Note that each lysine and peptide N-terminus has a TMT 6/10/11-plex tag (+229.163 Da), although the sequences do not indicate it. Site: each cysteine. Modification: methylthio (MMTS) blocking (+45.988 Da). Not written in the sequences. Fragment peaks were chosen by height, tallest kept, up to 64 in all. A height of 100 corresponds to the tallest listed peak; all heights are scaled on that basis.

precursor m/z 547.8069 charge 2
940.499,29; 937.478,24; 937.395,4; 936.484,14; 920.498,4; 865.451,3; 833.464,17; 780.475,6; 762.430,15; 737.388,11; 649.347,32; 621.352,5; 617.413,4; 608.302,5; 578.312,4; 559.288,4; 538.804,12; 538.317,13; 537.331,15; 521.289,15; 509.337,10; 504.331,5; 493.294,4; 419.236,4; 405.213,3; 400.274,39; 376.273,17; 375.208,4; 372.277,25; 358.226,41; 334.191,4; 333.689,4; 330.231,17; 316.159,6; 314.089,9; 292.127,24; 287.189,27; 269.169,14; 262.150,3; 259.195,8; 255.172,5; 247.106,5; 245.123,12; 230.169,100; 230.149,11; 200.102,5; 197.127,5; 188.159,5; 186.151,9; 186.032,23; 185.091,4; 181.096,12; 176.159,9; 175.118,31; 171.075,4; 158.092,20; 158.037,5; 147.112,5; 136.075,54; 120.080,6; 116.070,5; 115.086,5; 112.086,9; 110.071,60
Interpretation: QYQIASR
Reliability: near certain
Could also be: none
Formula: C45[13C]4H80N13[15N]O14
Matched intensity: 45%
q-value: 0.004
Neutral mass: 1093.599 Da
Ion assignments:
940.499,29 unassigned; 937.478,24 unassigned; 937.395,4 unassigned; 936.484,14 unassigned; 920.498,4 b6; 865.451,3 unassigned; 833.464,17 b5; 780.475,6 unassigned; 762.430,15 b4; 737.388,11 y6; 649.347,32 b3; 621.352,5 a3; 617.413,4 unassigned; 608.302,5 unassigned; 578.312,4 unassigned; 559.288,4 unassigned; 538.804,12 precursor-H2O 2+; 538.317,13 unassigned; 537.331,15 unassigned; 521.289,15 b2; 509.337,10 unassigned; 504.331,5 unassigned; 493.294,4 a2; 419.236,4 unassigned; 405.213,3 internal-YQI; 400.274,39 unassigned; 376.273,17 unassigned; 375.208,4 unassigned; 372.277,25 unassigned; 358.226,41 b1; 334.191,4 unassigned; 333.689,4 unassigned; 330.231,17 a1; 316.159,6 y3-NH3; 314.089,9 unassigned; 292.127,24 unassigned; 287.189,27 unassigned; 269.169,14 unassigned; 262.150,3 y2; 259.195,8 unassigned; 255.172,5 unassigned; 247.106,5 unassigned; 245.123,12 y2-NH3; 230.169,100 intact tag; 230.149,11 unassigned; 200.102,5 unassigned; 197.127,5 unassigned; 188.159,5 unassigned; 186.151,9 unassigned; 186.032,23 unassigned; 185.091,4 unassigned; 181.096,12 unassigned; 176.159,9 unassigned; 175.118,31 y1; 171.075,4 unassigned; 158.092,20 y1-NH3; 158.037,5 unassigned; 147.112,5 unassigned; 136.075,54 immonium Y; 120.080,6 unassigned; 116.070,5 unassigned; 115.086,5 unassigned; 112.086,9 immonium R-NH3; 110.071,60 unassigned

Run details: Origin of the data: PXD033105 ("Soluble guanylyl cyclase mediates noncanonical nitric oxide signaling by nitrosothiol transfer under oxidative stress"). Species in the dataset: Mus musculus and Rattus norvegicus. Digest: trypsin. The data come from Q Exactive HF.